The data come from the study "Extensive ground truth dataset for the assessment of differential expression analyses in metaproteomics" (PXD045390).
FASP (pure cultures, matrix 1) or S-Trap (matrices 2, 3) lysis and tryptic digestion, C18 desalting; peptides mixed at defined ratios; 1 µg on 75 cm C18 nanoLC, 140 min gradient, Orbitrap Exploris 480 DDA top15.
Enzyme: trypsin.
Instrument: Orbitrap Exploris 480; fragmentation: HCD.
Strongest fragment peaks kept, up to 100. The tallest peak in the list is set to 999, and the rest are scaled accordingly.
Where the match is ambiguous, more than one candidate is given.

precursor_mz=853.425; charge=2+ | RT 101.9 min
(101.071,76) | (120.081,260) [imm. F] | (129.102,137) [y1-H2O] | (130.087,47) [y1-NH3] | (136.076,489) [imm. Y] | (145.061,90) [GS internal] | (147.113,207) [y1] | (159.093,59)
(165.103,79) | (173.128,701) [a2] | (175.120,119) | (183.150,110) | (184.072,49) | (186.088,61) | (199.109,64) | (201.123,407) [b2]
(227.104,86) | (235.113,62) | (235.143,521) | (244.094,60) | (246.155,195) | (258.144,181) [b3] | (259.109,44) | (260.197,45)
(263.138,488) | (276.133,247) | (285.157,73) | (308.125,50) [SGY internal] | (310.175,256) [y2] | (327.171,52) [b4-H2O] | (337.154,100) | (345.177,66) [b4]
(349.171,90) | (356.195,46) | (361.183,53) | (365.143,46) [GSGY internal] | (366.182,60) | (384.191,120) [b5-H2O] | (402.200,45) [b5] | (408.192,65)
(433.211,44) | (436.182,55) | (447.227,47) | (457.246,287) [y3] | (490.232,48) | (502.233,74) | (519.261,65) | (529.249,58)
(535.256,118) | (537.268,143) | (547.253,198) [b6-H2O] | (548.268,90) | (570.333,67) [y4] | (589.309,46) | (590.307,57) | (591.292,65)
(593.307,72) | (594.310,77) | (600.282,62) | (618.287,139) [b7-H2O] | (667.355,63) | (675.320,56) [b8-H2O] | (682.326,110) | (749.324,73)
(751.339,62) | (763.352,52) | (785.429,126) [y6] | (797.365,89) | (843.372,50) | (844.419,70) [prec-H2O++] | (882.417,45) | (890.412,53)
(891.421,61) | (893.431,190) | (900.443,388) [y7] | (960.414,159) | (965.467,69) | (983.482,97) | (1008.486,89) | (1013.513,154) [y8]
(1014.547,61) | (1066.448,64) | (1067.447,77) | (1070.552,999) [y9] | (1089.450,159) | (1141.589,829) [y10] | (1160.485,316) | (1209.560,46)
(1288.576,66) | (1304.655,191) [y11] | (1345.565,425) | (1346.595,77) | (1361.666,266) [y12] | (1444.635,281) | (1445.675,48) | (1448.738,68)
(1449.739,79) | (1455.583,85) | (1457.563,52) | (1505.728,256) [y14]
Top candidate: SLGSGYAGIDNTLFYK (99%)
Explained intensity: 50%; Stretches of unproven order: S1-L2, N11-T12
Another precursor seems to contribute: YVVGQAEYDFWSDK, charge 2, m/z 853.89; its peaks: b2 263.138, y3 349.171, y7 960.414, y8 1089.450, y9 1160.485, y11 1345.565, y12 1444.635